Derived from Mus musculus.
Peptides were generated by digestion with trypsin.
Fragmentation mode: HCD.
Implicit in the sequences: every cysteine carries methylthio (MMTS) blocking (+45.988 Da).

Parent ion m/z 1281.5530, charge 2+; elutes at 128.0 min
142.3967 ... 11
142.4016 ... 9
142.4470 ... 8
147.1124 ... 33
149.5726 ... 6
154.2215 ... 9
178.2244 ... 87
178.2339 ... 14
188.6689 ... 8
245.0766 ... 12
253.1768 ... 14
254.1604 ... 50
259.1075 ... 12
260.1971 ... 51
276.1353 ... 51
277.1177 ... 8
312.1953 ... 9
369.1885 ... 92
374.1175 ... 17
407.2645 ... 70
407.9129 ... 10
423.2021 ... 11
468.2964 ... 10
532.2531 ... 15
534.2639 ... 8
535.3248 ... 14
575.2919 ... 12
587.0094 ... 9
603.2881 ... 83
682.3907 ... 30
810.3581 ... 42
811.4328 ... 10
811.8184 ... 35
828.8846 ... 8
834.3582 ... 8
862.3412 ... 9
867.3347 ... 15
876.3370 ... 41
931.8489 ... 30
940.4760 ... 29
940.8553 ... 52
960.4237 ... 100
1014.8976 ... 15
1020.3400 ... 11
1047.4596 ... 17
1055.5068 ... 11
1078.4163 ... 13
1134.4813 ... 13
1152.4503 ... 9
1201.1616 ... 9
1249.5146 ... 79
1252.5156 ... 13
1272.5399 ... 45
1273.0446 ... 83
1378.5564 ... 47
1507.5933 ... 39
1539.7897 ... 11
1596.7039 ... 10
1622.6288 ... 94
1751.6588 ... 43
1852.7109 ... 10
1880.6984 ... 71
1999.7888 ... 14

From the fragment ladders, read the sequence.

The precursor ion at m/z 1281.5530 carries charge 2+, so its neutral mass is 2561.091 Da.

Start at 19.018 (water plus a proton) and follow the y series from the C-terminus:
y1 147.1124: +128.0946 = K
y2 260.1971: +113.0847 = L/I
y3 407.2645: +147.0674 = F
y4 535.3248: +128.0603 = Q
y5 682.3907: +147.0659 = F
y6 811.4328: +129.0421 = E
y7 940.4760: +129.0432 = E
y8 1055.5068: +115.0308 = D
Last y ion to whole peptide (MH+): 1506.59 = a gap of unknown composition

Starting from a proton (1.007), the b series reads from the N-terminus:
b2 254.1604: +253.1531 = a gap consistent with P + R
b3 369.1885: +115.0281 = D
b4 532.2531: +163.0646 = Y
b5 603.2881: +71.0350 = A
b ion 960.4237: +357.1356 = a gap of unknown composition
b ion 1047.4596: +87.0359 = S
b ion 1134.4813: +87.0217 = S
b ion 1249.5146: +115.0333 = D
b ion 1378.5564: +129.0418 = E
b ion 1507.5933: +129.0369 = E
b ion 1622.6288: +115.0355 = D
b ion 1751.6588: +129.0300 = E
b ion 1880.6984: +129.0396 = E

So far the sequence reads [253.1531]DYA[357.1356]SSDEEDEEFQFLK, with masses in place of the unread parts. L is written for L/I.

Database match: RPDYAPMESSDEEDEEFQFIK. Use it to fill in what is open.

RP weighs 253.154, for the gap of 253.1531.
PME weighs 357.136, for the gap of 357.1356.
The peptide's calculated mass is 2561.090 Da.

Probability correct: 99%
Peak labels: {"y1": 147.1124, "y2": 260.1971, "y3": 407.2645, "y4": 535.3248, "y5": 682.3907, "y6": 811.4328, "y7": 940.4760, "y8": 1055.5068, "b2": 254.1604, "b3": 369.1885, "b4": 532.2531, "b5": 603.2881, "b8": 960.4237, "b9": 1047.4596, "b10": 1134.4813, "b11": 1249.5146, "b12": 1378.5564, "b13": 1507.5933, "b14": 1622.6288, "b14^2+": 811.8184, "b15": 1751.6588, "b15^2+": 876.3370, "b16": 1880.6984, "b16^2+": 940.8553, "b18^2+": 1078.4163, "b15-H2O^2+": 867.3347, "b16-H2O^2+": 931.8489, "a5": 575.2919, "a16": 1852.7109, "prec-H2O^2+": 1272.5399, "prec-NH3^2+": 1273.0446, "int DE": 245.0766, "int EF-H2O": 259.1075, "int FQ": 276.1353, "int EF": 277.1177, "int DEE": 374.1175, "int FQF": 423.2021}